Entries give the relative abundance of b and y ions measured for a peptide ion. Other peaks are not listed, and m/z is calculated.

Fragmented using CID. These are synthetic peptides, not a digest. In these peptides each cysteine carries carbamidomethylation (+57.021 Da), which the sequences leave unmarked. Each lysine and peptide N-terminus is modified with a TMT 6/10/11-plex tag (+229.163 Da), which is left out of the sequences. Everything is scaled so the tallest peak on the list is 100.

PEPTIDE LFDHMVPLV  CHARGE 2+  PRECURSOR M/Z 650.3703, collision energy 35
231.170 [2] [y2]
328.223 [42] [y3]
343.254 [1] [b1]
371.708 [3] [b4++]
427.292 [3] [y4]
437.228 [9] [b5++]
479.247 [2] [y8++]
486.762 [21] [b6++]
535.289 [9] [b7++]
591.831 [32] [b8++]
605.350 [4] [b3]
742.409 [3] [b4]
873.449 [6] [b5]
972.517 [100] [b6]

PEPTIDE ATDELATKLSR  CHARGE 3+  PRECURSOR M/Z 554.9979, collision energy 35
175.119 [10] [y1]
188.121 [1] [y3++]
262.151 [2] [y2]
301.207 [5] [b1]
366.750 [4] [y4++]
375.235 [4] [y3]
402.255 [5] [b2]
417.274 [7] [y5++]
452.793 [7] [y6++]
509.335 [93] [y7++]
517.282 [91] [b3]
573.856 [100] [y8++]
631.369 [12] [y9++]
644.879 [36] [b8++]
646.325 [51] [b4]
681.893 [21] [y10++]
701.421 [27] [b9++]
732.493 [9] [y4]
744.937 [70] [b10++]
759.409 [19] [b5]
830.446 [9] [b6]
833.541 [4] [y5]
904.578 [5] [y6]
931.493 [2] [b7]
1017.662 [1] [y7]

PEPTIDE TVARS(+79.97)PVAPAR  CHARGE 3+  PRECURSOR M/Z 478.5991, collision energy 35
175.119 [2] [y1]
305.687 [2] [y6++]
329.216 [10] [b4++]
343.209 [3] [y3]
412.715 [100] [b5++]
414.246 [8] [y4]
430.286 [2] [b2]
461.241 [1] [b6++]
501.323 [3] [b3]
502.755 [1] [y9++]
510.776 [7] [b7++]
513.314 [1] [y5]
546.294 [7] [b8++]
594.821 [1] [b9++]
610.367 [89] [y6]
630.339 [7] [b10++]

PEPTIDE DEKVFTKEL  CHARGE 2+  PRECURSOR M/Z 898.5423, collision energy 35
345.197 [7] [b1]
474.240 [8] [b2]
539.321 [2] [b5++]
618.402 [11] [y3]
661.926 [30] [y7++]
719.450 [16] [y4]
726.447 [100] [y8++]
768.474 [32] [b7++]
831.498 [14] [b3]
832.995 [69] [b8++]
866.518 [46] [y5]
930.566 [16] [b4]
965.587 [16] [y6]
1077.635 [13] [b5]
1178.682 [5] [b6]
1322.845 [8] [y7]
1451.887 [8] [y8]